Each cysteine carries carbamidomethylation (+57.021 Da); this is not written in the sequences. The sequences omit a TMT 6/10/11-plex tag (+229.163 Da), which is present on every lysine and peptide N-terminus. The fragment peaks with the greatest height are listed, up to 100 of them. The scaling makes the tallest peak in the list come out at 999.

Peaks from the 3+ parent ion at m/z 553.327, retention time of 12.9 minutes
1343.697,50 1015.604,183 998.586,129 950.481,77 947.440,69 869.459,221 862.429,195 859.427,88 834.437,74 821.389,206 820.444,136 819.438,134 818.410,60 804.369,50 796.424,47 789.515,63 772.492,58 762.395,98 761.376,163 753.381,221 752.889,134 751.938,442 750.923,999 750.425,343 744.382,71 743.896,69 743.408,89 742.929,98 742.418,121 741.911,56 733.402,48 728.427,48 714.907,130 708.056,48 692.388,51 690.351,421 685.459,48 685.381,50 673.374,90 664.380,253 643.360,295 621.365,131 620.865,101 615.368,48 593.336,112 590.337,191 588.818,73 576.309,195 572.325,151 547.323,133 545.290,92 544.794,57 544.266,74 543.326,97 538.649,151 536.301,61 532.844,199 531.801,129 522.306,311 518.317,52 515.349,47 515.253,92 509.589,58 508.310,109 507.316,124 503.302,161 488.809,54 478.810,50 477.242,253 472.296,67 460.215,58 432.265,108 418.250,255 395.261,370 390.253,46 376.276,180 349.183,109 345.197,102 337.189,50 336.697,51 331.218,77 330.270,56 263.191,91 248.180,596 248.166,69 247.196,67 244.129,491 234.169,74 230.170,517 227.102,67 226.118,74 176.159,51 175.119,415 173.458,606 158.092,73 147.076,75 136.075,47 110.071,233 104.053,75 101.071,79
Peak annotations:
ion	m/z
intact tag	230.170
y1	175.119
y5++	395.261
b4	643.360
b2	418.250
y10++	664.380
b6	869.459
y7	1015.604
parent-H2O+++	547.323
y9++ isotope	621.365
y7-NH3	998.586
y7++	508.310
y9++	620.865
imm(Q)	101.071
b1	331.218
y1-NH3	158.092
y5	789.515
y5-NH3	772.492
a4	615.368
y4-NH3	685.459
y2-NH3	515.349
a2	390.253
Suggested sequence: TSPQPESGIKR [0.95]
Modified residues: only the fixed ones; Molecular formula: C66[13C]8H126N18[15N]2O22; Monoisotopic mass: 1656.9565 Da; Explained intensity: 25%; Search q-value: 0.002; Neutral mass: 1656.959 Da

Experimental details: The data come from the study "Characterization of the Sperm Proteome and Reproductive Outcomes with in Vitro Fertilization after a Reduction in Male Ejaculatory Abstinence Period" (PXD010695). Sample from Homo sapiens. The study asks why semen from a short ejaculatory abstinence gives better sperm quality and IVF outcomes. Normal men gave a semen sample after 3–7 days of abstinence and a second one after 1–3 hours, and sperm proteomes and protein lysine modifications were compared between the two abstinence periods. Experimental condition: material: sperm from semen; clinical group: normal. Enzymatic digestion was performed using trypsin. Mass spectrometer Orbitrap Fusion, fragmentation HCD.